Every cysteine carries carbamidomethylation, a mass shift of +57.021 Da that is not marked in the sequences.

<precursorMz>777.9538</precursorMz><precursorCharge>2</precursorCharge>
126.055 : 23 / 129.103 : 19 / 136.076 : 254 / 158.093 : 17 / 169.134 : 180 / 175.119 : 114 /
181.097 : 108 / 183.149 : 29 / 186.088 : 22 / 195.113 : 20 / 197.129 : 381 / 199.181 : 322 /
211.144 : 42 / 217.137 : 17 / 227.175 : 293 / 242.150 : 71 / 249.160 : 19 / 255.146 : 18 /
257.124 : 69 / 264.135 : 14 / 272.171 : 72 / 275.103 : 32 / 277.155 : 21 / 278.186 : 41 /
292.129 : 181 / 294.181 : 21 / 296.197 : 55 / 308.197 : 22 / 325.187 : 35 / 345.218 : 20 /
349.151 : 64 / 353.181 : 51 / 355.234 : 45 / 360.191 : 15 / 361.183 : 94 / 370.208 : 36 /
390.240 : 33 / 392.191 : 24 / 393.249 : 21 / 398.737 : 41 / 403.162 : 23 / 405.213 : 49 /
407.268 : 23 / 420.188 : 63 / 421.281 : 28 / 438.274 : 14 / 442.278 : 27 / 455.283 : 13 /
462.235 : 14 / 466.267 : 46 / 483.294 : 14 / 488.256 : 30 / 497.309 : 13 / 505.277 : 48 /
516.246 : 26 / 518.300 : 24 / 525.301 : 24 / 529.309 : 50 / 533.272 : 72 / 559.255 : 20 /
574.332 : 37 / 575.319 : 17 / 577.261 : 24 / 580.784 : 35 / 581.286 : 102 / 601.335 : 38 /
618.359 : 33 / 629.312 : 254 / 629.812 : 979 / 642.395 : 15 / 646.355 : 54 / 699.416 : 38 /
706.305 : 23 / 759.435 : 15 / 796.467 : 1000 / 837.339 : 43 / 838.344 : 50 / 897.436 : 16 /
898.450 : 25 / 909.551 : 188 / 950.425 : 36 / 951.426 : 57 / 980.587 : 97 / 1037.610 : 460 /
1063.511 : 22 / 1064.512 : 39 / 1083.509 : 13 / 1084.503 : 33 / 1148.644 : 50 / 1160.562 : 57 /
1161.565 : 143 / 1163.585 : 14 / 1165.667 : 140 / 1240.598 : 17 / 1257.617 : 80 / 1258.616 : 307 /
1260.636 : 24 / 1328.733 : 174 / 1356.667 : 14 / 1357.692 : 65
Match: IIYQGALPGLSGLPR (99%)
Elemental formula: C72H119N19O19; Bond coverage: 12 of 14
Peak identities: y8 796.47 | y11 1037.61 | a2 199.18 | b2 227.18 | immonium Y 136.08 | y9 909.55 | internal YQ 292.13 | y13 1328.73 | y12 1165.67 | y1 175.12 | y10 980.59 | y2 272.17 | internal GAL 242.15 | internal QGA 257.12 | internal YQG 349.15 | internal YQGA 420.19 | b6 646.36 | y12-NH3 1148.64 | y5 529.31 | internal IYQ 405.21 | internal LP 211.14 | y8(2+) 398.74 | y7 699.42 | y12-H2O(2+) 574.33 | internal QGAL 370.21 | a6 618.36 | b3 390.24 | internal LP-CO 183.15 | y4 442.28 | b4 518.30 | internal PGLSGL 525.30 | internal QG 186.09 | internal IY 277.16 | internal IY-CO 249.16 | y2-NH3 255.15 | y1-NH3 158.09 | b5 575.32 | y6 642.40 | b7 759.44 | internal IYQG 462.24 | internal YQ-CO 264.14 | y9(2+) 455.28
Another precursor seems to contribute: VPVPPLLMETDADR, 2+, precursor 776.90. Ions: b2 197.13 | b3 296.20 | y3 361.18 | b4 393.25 | y5 577.26 | y6 706.31 | y7 837.34 | y8 950.43 | y9 1063.51 | y10 1160.56 | y11 1257.62

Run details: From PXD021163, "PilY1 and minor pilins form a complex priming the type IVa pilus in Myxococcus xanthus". Species: Myxococcus xanthus DK 1622. Sample conditions: strain: DK1622 derivative. The protease here was trypsin. What were the spectra measured on? Q Exactive.